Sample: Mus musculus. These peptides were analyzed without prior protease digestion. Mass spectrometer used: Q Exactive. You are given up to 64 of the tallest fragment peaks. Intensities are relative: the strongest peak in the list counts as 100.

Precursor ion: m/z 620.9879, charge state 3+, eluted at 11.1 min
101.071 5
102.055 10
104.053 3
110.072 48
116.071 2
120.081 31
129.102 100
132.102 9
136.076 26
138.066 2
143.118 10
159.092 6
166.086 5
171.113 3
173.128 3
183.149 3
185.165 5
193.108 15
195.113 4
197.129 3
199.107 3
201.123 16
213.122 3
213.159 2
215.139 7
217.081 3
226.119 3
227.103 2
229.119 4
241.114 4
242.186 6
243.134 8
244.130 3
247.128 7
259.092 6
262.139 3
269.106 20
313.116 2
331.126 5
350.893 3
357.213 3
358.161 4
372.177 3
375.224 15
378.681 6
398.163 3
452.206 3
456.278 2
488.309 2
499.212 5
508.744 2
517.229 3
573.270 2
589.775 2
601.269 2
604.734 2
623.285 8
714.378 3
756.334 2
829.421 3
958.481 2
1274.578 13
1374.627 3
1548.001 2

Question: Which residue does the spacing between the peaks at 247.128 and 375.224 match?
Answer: With a residue mass of 128.095, lysine (K) matches the gap of 128.096.

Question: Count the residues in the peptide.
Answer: Peptide length = 15 residues.

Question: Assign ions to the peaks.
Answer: 132.102 (y1), 247.128 (y2), 375.224 (y3), 488.309 (y4), 269.106 (b2), 517.229 (b4), 452.206 (b7 2+), 508.744 (b8 2+), 573.270 (b9 2+), 1274.578 (b10), 229.119 (y2-H2O), 357.213 (y3-H2O), 398.163 (b3-H2O), 499.212 (b4-H2O), 378.681 (b6-H2O 2+), 241.114 (a2), 358.161 (internal EEV), 372.177 (internal EEL), 102.055 (immonium E), 104.053 (immonium M), 110.072 (immonium H), 120.081 (immonium F)

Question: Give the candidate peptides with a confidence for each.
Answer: HMFTKEELEEVIKDI
Match confidence: 99%
Other candidates: nothing close

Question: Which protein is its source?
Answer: Proteasome subunit alpha type-5 (Psma5, Q9Z2U1), residues 227 to 241.

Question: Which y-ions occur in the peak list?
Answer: y1, y2, y3 and y4.

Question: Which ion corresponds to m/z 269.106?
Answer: mz=269.106; ion=b2; description=the first 2 residues (HM), charge 1+